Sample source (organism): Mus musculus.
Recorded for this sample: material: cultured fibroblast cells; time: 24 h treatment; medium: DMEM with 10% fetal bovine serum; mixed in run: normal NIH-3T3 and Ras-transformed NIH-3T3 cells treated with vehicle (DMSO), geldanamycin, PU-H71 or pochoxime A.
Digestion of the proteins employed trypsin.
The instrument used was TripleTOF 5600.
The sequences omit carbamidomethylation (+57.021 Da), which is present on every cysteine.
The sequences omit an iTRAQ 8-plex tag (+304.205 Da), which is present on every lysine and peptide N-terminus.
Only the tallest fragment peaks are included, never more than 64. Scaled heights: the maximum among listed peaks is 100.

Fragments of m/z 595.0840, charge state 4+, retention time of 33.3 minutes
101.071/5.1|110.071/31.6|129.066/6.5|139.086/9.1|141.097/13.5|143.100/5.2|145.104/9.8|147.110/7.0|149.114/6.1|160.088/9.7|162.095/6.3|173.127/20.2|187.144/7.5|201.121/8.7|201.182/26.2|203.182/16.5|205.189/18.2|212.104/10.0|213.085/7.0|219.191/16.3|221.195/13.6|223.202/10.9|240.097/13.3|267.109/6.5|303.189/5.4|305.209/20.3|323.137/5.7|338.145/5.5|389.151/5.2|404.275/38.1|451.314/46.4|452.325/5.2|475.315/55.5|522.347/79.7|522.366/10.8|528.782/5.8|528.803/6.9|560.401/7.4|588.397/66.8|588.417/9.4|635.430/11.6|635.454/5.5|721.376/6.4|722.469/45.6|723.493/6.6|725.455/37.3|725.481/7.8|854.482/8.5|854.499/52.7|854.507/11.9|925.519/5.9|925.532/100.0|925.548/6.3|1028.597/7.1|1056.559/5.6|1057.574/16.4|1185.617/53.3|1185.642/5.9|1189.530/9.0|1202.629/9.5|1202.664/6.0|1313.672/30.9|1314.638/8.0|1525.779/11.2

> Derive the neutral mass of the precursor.
2376.307 Da, where the mass equals 4 times (m/z − 1.00728).

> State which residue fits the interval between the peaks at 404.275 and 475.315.
Gap: 71.040 | Match: alanine (A) | Residue mass: 71.037

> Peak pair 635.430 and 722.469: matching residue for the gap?
Between the peaks lies a gap of 87.039, matching serine (S), for which the residue mass is 87.032.

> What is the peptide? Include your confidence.
VAIHEAMEQQTISIAK
Posterior probability: 0.99

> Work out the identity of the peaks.
y1 at 451.314, y2 at 522.347, y3 at 635.430, y4 at 722.469, b1 at 404.275, b2 at 475.315, b3 at 588.397, b4 at 725.455, b5 at 854.507, b6 at 925.548, b7 at 1056.559, b7++ at 528.803, b8 at 1185.617, b9 at 1313.672, b10++ at 721.376, b11-NH3 at 1525.779, a3 at 560.401, int IS-CO at 173.127, int IS at 201.121, int HE at 267.109, int HEA at 338.145, immonium Q at 101.071, immonium H at 110.071, cleaved tag at 305.209

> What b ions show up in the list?
b1, b2, b3, b4, b5, b6, b7, b8, b9 and b10.

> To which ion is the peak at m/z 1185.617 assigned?
That's b8 at m/z 1185.617, in other words the first 8 residues (VAIHEAME), charge 1+.

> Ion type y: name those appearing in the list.
y1, y2, y3 and y4.

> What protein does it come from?
DNA replication licensing factor MCM5 (Mcm5, P49718), residues 456 to 471.